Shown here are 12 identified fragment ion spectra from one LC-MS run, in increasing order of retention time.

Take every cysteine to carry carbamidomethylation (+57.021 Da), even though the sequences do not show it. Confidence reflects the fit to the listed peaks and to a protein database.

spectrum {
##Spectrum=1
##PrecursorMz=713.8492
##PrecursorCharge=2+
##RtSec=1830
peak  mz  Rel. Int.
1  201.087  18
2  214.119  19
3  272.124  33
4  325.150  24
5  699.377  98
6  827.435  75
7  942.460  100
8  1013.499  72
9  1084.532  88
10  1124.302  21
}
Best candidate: EAAAAADQPTATGPR
Est. probability: 0.99
Modified residues: none
Precursor mass error: -0.7 ppm
Bond coverage: 7 of 14
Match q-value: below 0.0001
Annotated peaks:
699.377,y7
827.435,y8
942.460,y9
1013.499,y10
1084.532,y11
201.087,b2
272.124,b3
325.150,b4-18
214.119,int AAA

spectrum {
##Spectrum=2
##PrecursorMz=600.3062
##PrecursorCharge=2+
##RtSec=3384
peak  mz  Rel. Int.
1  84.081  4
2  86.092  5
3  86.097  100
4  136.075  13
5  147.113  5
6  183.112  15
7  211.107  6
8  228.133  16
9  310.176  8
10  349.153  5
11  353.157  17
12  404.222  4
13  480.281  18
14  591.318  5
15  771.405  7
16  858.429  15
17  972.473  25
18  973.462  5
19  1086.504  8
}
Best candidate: INNSYQGLYK
Est. probability: 0.99
Modified residues: none
Precursor mass error: -0.3 ppm
Bond coverage: 7 of 9
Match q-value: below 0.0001
Annotated peaks:
147.113,y1
310.176,y2
480.281,y4
771.405,y6
858.429,y7
972.473,y8
1086.504,y9
228.133,b2
591.318,y5-17
211.107,b2-17
349.153,int YQG
84.081,Imm-K-17
86.097,Imm-L/I
136.075,Imm-Y

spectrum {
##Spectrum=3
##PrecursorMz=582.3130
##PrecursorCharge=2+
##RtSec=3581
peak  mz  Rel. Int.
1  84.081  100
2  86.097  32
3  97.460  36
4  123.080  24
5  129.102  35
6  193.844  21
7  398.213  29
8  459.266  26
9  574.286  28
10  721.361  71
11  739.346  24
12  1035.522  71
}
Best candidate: KSNLFDAVNR
Est. probability: 0.90
Modified residues: none
Precursor mass error: +1.7 ppm
Bond coverage: 4 of 9
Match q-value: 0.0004
Annotated peaks:
459.266,y4
574.286,y5
721.361,y6
1035.522,y9
84.081,Imm-K-17
86.097,Imm-L/I

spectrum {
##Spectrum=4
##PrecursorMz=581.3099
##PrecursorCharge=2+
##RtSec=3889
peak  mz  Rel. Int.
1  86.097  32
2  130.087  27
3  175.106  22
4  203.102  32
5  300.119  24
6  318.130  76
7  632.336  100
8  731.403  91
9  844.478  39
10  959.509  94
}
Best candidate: TTDLVQESLR
Est. probability: 0.90
Modified residues: none
Precursor mass error: +1.3 ppm
Bond coverage: 4 of 9
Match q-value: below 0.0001
Annotated peaks:
632.336,y5
731.403,y6
844.478,y7
959.509,y8
203.102,b2
318.130,b3
300.119,b3-18
175.106,a2
86.097,Imm-L/I

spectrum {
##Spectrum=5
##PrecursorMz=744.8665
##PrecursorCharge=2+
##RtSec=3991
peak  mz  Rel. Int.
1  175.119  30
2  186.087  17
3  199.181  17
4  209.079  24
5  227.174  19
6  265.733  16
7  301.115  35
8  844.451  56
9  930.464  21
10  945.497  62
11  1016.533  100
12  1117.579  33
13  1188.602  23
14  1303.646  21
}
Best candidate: GQDATATGLLEQER
Est. probability: 0.99
Modified residues: none
Precursor mass error: -2.1 ppm
Bond coverage: 7 of 13
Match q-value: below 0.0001
Annotated peaks:
175.119,y1
844.451,y7
945.497,y8
1016.533,y9
1117.579,y10
1303.646,y12
186.087,b2
301.115,b3
199.181,int LL-28
227.174,int LL

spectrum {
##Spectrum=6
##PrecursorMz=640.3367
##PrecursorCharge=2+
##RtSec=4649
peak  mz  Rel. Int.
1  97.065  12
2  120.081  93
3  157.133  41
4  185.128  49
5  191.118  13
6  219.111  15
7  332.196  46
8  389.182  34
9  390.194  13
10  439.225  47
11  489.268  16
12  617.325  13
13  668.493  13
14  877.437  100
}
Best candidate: IAFAPYQVNEK
Est. probability: 0.99
Modified residues: none
Precursor mass error: -1.6 ppm
Bond coverage: 6 of 10
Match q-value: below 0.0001
Annotated peaks:
390.194,y3
489.268,y4
617.325,y5
877.437,y7
439.225,y7^2
185.128,b2
332.196,b3
157.133,a2
191.118,int AF-28
219.111,int AF
389.182,int PYQ
120.081,Imm-F

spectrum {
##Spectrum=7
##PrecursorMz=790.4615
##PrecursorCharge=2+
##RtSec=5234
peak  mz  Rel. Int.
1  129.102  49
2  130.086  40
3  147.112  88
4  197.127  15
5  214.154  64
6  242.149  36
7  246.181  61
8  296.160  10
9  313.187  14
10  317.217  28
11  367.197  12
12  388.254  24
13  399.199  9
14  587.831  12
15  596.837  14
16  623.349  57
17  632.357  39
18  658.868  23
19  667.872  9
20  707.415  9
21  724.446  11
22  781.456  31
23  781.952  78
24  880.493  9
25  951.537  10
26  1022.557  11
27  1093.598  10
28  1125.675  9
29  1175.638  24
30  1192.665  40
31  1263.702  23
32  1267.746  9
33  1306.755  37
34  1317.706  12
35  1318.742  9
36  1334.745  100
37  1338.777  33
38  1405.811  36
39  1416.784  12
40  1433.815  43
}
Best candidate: QLAAALRPELEAAVK
Est. probability: 0.99
Modified residues: none
Precursor mass error: -0.6 ppm
Bond coverage: 8 of 14
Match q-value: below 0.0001
Annotated peaks:
147.112,y1
246.181,y2
317.217,y3
388.254,y4
1125.675,y10
1267.746,y12
1338.777,y13
242.149,b2
313.187,b3
724.446,b7
1192.665,b11
596.837,b11^2
1263.702,b12
632.357,b12^2
1334.745,b13
667.872,b13^2
1433.815,b14
129.102,y1-18
130.086,y1-17
296.160,b3-17
367.197,b4-17
707.415,b7-17
1175.638,b11-17
587.831,b11-18^2
623.349,b12-18^2
1317.706,b13-17
658.868,b13-18^2
1416.784,b14-17
214.154,a2
1306.755,a13
1405.811,a14
781.456,prec-18^2
781.952,prec-17^2

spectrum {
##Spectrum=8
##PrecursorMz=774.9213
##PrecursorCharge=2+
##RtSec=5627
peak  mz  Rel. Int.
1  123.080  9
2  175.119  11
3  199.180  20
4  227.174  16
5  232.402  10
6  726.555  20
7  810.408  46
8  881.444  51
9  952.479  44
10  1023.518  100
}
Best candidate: LLEGIAAAGSYSQLR
Est. probability: 0.90
Modified residues: none
Precursor mass error: -1.7 ppm
Bond coverage: 6 of 14
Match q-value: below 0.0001
Annotated peaks:
175.119,y1
810.408,y7
881.444,y8
952.479,y9
1023.518,y10
227.174,b2
199.180,a2

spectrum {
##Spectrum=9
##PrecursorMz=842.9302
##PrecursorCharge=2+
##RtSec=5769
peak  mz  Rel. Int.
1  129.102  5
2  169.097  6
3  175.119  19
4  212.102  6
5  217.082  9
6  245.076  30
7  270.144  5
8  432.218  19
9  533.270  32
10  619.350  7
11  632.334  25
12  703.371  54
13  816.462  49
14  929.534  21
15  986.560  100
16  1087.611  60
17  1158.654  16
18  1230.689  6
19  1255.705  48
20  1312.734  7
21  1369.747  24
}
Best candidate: DEAGGPATGLLAVTGAER
Est. probability: 0.99
Modified residues: none
Precursor mass error: +1.8 ppm
Bond coverage: 14 of 17
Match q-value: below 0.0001
Annotated peaks:
175.119,y1
432.218,y4
533.270,y5
632.334,y6
703.371,y7
816.462,y8
929.534,y9
986.560,y10
1087.611,y11
1158.654,y12
1255.705,y13
1312.734,y14
1369.747,y15
245.076,b2
619.350,y13-18^2
217.082,a2
169.097,int PA
212.102,int GGP
270.144,int PAT

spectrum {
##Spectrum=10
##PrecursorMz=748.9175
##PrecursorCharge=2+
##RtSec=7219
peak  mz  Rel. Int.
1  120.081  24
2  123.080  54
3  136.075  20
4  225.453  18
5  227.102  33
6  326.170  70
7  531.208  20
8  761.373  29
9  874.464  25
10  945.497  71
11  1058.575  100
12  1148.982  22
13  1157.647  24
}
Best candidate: LPEVLALADAESLR
Est. probability: 0.90
Modified residues: none
Precursor mass error: -2.8 ppm
Bond coverage: 5 of 13
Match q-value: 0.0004
Annotated peaks:
761.373,y7
874.464,y8
945.497,y9
1058.575,y10
1157.647,y11
227.102,int PE
326.170,int PEV

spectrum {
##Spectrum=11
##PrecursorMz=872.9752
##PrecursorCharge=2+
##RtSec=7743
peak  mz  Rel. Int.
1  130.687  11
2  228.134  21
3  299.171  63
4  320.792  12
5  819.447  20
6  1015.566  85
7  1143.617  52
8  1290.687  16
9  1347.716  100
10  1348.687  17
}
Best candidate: LNAVGFGAPVVGLFGNGR
Est. probability: 0.90
Modified residues: none
Precursor mass error: -3.5 ppm
Bond coverage: 7 of 17
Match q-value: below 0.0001
Annotated peaks:
819.447,y8
1015.566,y10
1143.617,y12
1290.687,y13
1347.716,y14
228.134,b2
299.171,b3

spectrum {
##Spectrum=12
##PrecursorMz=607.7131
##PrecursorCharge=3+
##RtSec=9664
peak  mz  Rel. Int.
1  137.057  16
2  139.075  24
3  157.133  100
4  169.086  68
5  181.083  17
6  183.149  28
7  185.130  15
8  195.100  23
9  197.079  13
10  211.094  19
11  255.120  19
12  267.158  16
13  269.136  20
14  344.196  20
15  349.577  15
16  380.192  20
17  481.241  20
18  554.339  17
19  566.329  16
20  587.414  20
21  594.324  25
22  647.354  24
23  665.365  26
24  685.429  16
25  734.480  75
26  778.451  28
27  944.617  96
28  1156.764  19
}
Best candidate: ALTIEHLVPIFLTLLK
Est. probability: 0.90
Modified residues: none
Precursor mass error: -0.0 ppm
Bond coverage: 6 of 15
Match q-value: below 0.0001
Annotated peaks:
587.414,y5
734.480,y6
944.617,y8
1156.764,y10
185.130,b2
665.365,b6
778.451,b7
647.354,b6-18
157.133,a2
380.192,int IEH
481.241,int TIEH
685.429,int PIFLTL

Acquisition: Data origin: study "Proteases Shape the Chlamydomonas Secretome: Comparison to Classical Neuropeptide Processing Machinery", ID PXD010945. Taxonomy: Chlamydomonas reinhardtii. The sample: material: soluble secretome of mating gametes; extract: SDS-PAGE gel slice, tryptic digest. Enzyme: trypsin. Instrument: Orbitrap Fusion.